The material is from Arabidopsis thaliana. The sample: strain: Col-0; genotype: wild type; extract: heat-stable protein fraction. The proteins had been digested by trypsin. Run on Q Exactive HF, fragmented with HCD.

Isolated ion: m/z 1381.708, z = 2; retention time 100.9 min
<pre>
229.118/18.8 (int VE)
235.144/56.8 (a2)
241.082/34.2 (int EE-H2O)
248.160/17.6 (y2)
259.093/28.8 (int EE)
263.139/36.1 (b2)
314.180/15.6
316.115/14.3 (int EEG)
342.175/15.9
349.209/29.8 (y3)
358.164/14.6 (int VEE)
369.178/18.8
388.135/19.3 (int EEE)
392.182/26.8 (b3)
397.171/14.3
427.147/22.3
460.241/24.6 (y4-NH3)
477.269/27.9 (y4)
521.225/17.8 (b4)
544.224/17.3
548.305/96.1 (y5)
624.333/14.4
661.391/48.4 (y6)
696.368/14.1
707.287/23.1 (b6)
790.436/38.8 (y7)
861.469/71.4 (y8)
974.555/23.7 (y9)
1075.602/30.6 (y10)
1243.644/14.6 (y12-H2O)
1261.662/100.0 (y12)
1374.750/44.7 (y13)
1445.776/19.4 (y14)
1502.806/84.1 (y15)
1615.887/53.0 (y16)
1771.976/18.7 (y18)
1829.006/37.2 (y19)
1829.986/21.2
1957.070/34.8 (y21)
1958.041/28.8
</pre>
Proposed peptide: YVEEEGVGAGGVLGAIGETIAEIAQTTK (confident)
PTMs: none
Formula: C120H196N30O44
Intensity explained: 86%
Cleavages seen: 21 of 27
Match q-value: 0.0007